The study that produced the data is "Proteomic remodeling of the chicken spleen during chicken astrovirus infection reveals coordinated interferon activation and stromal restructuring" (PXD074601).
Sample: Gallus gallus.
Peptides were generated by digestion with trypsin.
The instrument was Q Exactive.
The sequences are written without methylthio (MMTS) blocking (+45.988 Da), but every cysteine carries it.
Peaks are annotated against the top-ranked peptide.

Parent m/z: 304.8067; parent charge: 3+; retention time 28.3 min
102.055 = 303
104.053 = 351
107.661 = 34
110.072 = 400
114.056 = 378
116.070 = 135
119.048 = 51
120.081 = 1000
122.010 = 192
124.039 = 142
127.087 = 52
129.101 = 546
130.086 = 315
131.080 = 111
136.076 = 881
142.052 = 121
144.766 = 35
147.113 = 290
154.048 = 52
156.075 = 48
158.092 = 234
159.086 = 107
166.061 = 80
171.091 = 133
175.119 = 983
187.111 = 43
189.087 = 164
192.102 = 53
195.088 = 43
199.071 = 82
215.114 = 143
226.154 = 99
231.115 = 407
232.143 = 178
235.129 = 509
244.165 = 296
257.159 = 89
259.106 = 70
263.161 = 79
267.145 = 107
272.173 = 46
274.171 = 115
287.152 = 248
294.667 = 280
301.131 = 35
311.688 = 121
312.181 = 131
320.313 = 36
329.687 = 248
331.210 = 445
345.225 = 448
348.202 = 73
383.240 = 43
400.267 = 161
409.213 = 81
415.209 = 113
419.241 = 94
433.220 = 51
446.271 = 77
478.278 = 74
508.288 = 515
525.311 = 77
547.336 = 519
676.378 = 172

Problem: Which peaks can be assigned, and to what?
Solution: imm. F (120.08); y1-H2O (129.10); y1-NH3 (130.09); y1 (147.11); y2-H2O (226.15); y2 (244.17); y4^2 (274.17); y4 (547.34)

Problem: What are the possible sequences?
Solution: TCDRFPK (confidence 85%); another sequence or form (confidence 15%)